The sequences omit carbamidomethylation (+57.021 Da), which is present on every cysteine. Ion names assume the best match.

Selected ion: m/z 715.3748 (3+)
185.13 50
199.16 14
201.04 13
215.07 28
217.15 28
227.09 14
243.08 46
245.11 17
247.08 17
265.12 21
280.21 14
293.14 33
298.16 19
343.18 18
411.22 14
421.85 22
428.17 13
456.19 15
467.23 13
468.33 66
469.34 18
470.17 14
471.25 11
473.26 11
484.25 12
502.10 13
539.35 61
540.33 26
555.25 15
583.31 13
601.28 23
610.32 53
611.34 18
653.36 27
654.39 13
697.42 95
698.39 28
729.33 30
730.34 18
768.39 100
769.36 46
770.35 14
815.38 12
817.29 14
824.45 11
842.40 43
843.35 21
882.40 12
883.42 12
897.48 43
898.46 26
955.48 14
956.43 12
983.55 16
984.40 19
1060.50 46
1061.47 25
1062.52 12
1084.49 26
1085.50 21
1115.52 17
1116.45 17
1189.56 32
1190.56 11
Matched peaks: 185.13: y(1)+; 215.07: a(2)+; 243.08: b(2)+; 280.21: y(2)-H2O+; 298.16: y(2)+; 411.22: y(3)+; 468.33: y(4)+; 469.34: y(4)+ 13C; 484.25: b(5)-H2O+; 502.10: b(5)+; 539.35: y(5)+; 540.33: y(5)+ 13C; 583.31: b(6)-H2O+; 601.28: b(6)+; 610.32: y(6)+; 611.34: y(6)+ 13C; 697.42: y(7)+; 698.39: y(7)+ 13C; 729.33: b(7)+; 730.34: b(7)+ 13C; 768.39: y(8)+; 769.36: y(8)+ 13C; 824.45: b(8)-H2O+; 842.40: b(8)+; 843.35: b(8)+ 13C; 897.48: y(9)+; 898.46: y(9)+ 13C; 955.48: b(9)+; 1060.50: y(10)+; 1061.47: y(10)+ 13C; 1084.49: b(10)+; 1085.50: b(10)+ 13C; 1189.56: y(11)+; 1190.56: y(11)+ 13C
Candidate sequences:
1) LEGSDVQLLEYEASAAGLIR[+10.0083] (99%)
Mods: a heavy SILAC label on R20 | Theoretical neutral mass: 2143.1036 Da | Precursor error: -0.5 ppm | Protein: Dipeptidyl peptidase 3 (DPP3, Q9NY33) | Species: Homo sapiens | Precursor neutral mass: 2143.103 Da | Order not fixed by the main ion series: L1-E2, G3-D5

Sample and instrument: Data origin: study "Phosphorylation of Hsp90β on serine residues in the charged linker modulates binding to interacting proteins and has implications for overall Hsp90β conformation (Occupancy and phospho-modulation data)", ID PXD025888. The sample material stems from Homo sapiens. Tandem mass spectra were obtained on Orbitrap Fusion. MS2 resolution: low (0.5 m/z tolerance).